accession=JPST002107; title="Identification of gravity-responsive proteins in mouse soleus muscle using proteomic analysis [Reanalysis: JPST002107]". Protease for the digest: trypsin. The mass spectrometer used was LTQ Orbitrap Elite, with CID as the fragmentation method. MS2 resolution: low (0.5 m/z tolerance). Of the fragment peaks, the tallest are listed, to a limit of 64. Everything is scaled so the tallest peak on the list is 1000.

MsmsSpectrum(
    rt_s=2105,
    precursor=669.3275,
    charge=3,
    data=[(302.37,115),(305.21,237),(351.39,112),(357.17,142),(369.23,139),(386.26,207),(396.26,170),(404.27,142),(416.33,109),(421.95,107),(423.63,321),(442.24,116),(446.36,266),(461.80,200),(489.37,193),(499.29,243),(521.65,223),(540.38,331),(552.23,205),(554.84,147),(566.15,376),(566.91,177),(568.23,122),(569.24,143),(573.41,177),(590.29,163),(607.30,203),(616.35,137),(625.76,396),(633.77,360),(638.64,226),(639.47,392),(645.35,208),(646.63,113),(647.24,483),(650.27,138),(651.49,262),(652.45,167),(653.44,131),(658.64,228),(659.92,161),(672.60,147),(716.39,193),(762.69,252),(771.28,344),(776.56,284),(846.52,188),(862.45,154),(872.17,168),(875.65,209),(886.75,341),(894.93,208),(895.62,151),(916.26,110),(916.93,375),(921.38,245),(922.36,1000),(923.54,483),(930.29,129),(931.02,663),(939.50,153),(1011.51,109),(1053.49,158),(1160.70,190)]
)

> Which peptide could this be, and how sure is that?
SSDRERDGVEVLPTC[Carbamidomethyl]SAK 0.99

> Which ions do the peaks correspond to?
305.21 y3
776.56 y7
875.65 y8
1160.70 y11
638.64 y12++
716.39 y13++
916.93 y16++
446.36 b4
846.52 b7
423.63 b7++
672.60 b12++
771.28 b14++
894.93 b16++
762.69 b14-H2O++
566.15 y5 or b10++